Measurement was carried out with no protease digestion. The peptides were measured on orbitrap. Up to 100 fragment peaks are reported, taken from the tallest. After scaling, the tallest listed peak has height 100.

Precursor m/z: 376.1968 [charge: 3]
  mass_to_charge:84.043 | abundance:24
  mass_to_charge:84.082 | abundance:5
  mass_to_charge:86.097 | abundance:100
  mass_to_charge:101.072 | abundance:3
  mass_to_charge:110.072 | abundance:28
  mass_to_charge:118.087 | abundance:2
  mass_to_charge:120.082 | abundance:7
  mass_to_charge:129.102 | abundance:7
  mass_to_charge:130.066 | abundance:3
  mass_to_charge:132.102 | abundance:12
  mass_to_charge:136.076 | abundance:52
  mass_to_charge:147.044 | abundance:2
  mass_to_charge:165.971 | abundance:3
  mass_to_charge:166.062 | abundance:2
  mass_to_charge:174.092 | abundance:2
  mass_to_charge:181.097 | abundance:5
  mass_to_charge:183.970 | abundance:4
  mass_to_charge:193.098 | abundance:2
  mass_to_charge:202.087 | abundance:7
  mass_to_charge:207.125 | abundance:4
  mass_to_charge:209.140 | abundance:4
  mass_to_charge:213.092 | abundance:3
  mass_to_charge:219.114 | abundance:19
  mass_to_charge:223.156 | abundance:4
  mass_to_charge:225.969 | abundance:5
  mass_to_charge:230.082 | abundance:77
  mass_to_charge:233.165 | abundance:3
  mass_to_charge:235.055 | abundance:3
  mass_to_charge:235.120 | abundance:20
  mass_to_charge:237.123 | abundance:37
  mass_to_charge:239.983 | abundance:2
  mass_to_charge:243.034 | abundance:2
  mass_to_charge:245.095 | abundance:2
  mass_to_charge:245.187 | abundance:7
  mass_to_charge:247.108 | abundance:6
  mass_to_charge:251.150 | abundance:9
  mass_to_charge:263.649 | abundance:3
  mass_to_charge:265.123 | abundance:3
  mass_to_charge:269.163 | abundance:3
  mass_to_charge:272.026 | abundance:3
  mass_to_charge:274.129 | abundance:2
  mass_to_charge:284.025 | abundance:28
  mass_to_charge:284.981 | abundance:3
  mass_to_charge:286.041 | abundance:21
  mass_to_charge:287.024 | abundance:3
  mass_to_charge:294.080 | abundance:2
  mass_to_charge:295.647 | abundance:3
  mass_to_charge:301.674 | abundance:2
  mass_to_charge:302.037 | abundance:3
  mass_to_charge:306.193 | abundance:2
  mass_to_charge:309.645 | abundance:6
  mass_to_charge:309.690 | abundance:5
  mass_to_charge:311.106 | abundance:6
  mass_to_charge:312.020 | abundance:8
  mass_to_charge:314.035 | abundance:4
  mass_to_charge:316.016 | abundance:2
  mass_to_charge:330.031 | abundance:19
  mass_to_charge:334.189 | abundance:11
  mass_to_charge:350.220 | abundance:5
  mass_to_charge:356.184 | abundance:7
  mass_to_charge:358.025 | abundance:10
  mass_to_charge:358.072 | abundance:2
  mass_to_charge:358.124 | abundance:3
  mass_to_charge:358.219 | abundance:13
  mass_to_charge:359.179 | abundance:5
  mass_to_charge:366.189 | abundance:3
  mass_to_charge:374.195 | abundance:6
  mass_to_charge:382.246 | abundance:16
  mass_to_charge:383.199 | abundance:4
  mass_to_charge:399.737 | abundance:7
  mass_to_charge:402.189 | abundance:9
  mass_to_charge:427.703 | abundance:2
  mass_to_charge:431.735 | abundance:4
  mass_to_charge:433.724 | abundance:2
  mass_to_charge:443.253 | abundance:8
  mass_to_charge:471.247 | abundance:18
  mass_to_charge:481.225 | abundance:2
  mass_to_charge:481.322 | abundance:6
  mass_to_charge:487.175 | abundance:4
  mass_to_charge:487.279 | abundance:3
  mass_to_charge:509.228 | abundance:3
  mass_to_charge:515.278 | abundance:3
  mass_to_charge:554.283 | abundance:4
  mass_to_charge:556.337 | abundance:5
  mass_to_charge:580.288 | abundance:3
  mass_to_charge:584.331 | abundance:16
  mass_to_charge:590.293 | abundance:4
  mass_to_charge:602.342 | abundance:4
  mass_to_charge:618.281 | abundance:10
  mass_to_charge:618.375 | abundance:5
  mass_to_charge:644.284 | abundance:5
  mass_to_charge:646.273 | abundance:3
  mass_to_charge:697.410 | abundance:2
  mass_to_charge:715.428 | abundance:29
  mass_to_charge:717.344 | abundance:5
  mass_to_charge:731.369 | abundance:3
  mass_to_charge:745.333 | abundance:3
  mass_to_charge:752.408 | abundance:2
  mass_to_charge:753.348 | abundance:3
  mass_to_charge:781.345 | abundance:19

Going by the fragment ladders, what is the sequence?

Converting the precursor at m/z 376.1968 (3+) to neutral mass gives 1125.569 Da.

From the C-terminus, the y series, with water plus one proton (19.018) as its origin:
y1 132.102: +113.084 = L/I
y2 245.187: +113.085 = L/I
y3 382.246: +137.059 = H
y5 618.375: +236.129 = a gap that could be H + V
y6 715.428: +97.053 = P
Spacing between the final y ion and MH+: 411.15 = a gap, left open

b series (read from the N-terminus; start 1.007, a proton):
b2 265.123: +264.116 = a gap that could be T + Y
b? 646.273: +381.150 = a gap, left open
b? 745.333: +99.060 = V
Whole peptide (MH+, less water) minus the last b ion: 363.23 = a gap, left open

Between the cleavages of b 265.123 and y 715.428, by the precursor mass: 147.03 = M(+15.99)
Between the cleavages of b 646.273 and y 618.375, by the precursor mass: 137.06 = H

Reading, N- to C-terminus: [264.116]M[Oxidation]PHVHLL (unresolved stretches are given as masses). L is written for L/I.

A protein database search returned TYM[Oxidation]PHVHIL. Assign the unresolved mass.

TY weighs 264.111, for the gap of 264.116.
The peptide's calculated mass is 1125.564 Da.

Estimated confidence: near certain
Matched peaks:
y1 132.10
y2 245.19
y3 382.25
y5 618.38
y5++ 309.69
y6 715.43
y6++ 358.22
y7++ 431.74
b2 265.12
b5 646.27
b6 745.33
y7-CH4SO++ 399.74
b2-H2O 247.11
a2 237.12
a6 717.34
PHV internal 334.19
VHI internal 350.22
HVH internal 374.20
PHVH internal 471.25
M[Oxidation]PHV internal 481.23
HVHI internal 487.28
PHVHI internal 584.33
Imm-L/I 86.10
Imm-H 110.07
Imm-Y 136.08